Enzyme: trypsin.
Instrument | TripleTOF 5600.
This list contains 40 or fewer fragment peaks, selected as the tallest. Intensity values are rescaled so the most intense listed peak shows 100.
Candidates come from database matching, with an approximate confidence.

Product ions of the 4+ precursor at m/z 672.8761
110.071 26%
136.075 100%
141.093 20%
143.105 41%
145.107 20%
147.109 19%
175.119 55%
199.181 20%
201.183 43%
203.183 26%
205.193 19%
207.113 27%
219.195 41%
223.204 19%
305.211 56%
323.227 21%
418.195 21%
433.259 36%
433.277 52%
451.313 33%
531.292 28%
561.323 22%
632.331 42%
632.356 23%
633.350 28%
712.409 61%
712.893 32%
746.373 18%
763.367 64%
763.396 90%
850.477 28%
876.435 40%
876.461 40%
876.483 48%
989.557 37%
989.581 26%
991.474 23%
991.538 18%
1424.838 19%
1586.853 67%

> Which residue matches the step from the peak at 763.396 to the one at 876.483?
Gap: 113.087 | Match: leucine or isoleucine (L/I) | Residue mass: 113.084

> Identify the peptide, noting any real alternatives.
[iTRAQ8plex]-QQSDLDK[iTRAQ8plex]YIILMTLQDR (99%)

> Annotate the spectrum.
imm(Y) 136.075, y1 175.119, whole tag 305.211, b1 433.277, y4 531.292, b2 561.323, y5 632.331, y10^2 633.350, b7^2 712.409, b4-NH3 746.373, y6 763.367, b4 763.396, b9^2 850.477, y7 876.461, b5 876.483, y8 989.557, b8 1586.853